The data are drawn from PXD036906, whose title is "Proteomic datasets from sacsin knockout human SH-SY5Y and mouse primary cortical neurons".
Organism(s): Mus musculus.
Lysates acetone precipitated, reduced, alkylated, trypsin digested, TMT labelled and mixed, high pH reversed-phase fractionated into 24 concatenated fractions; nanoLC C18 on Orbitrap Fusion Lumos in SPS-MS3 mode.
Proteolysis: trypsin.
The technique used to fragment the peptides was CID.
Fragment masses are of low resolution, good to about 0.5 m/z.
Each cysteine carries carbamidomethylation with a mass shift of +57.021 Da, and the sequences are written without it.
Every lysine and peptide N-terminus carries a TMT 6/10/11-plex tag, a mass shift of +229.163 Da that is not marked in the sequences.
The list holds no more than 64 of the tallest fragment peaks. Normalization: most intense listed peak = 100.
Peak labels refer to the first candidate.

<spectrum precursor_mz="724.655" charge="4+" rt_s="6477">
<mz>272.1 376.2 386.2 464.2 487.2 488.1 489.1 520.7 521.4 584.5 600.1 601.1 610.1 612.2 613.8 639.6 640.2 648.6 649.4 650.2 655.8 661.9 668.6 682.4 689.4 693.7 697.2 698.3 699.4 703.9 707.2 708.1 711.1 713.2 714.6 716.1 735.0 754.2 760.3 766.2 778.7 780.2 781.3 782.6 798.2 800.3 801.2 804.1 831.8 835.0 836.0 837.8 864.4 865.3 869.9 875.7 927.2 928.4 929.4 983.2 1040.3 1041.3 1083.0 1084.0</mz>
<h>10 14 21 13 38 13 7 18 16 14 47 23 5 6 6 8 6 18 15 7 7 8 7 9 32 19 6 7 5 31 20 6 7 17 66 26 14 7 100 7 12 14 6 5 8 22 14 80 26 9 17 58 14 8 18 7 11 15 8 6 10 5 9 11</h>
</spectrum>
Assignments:
| m/z | ion |
|---|---|
| 272.1 | y2 +PR |
| 386.2 | y3 +N |
| 487.2 | y4 +T |
| 600.1 | y5 +L |
| 713.2 | y6 +I |
| 613.8 | y11^2 |
| 735.0 | y13^2 +QN |
| 864.4 | y15^2 +QM |
| 928.4 | y16^2 +Q |
| 780.2 | b5 |
| 778.7 | b11^2 |
| 1083.0 | b17-H2O^2 |
| 800.3 | y7 or y14^2 |
| 488.1 | y4 isotope |
| 601.1 | y5 isotope |
| 781.3 | b5 isotope |
Ranking:
#1 LQLPVFLQQMQNPESLSILTNPR | 0.99
Modified residues: only the fixed ones
Elemental formula: C127[13C]4H216N33[15N]O37S
Theoretical neutral mass: 2894.5891 Da
Backbone bonds with an ion: 11 of 22
Protein match: Ubiquilin-4 (Ubqln4, Q99NB8)
Residues: 437-459
Protein's organism: Mus musculus